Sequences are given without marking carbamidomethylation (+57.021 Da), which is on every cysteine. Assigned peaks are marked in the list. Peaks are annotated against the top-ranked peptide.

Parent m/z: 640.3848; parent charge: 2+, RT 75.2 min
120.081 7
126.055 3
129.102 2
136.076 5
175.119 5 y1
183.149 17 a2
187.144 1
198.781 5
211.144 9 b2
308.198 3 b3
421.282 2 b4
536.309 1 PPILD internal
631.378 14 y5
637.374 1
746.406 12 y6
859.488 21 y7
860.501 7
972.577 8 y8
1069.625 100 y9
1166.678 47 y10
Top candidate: LPPILDTLLER (99%)
Modifications: none | Theoretical neutral mass: 1278.7547 Da | Mass error: +0.2 ppm | Intensity explained: 89% | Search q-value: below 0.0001 | Protein: YicC family protein (FUT82_03160, A0A0B7GYT1) | Location: 130-140 | Neutral mass: 1278.755 Da | Stretches of unproven order: T7-E10

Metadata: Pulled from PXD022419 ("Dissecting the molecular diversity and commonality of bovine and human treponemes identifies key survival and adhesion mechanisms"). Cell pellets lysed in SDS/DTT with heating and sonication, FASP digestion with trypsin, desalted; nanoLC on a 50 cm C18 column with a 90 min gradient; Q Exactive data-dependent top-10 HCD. Enzymatic digestion was performed using trypsin. Measured on Q Exactive.